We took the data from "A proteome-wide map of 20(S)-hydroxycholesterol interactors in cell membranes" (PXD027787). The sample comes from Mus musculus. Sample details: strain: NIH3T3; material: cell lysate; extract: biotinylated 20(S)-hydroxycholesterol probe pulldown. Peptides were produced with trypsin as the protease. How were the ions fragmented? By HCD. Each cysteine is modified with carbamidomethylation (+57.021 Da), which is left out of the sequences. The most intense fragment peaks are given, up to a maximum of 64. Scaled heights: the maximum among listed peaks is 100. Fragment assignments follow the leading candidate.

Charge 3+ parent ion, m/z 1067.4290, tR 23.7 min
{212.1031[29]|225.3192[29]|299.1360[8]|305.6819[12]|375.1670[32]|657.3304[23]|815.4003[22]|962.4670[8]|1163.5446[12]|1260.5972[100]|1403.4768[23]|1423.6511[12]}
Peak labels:
- 212.1031: internal-PN
- 299.1360: internal-PNS
- 375.1670: internal-PNY
- 657.3304: y5
- 815.4003: y7
- 962.4670: y8
- 1163.5446: y10
- 1260.5972: y11
- 1403.4768: b13
- 1423.6511: y12
Peptide call: DGPM(+15.99)CM(+15.99)HDNQGGAPNYYPNSFSAPEQQR 90%
Modifications: oxidation on M4 and oxidation on M6
Elemental formula: C132H190N40O48S3
Calculated mass: 3199.2818 Da
Precursor mass error: -5.2 ppm
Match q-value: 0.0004
Taxon: Mus musculus
Observed mass: 3199.265 Da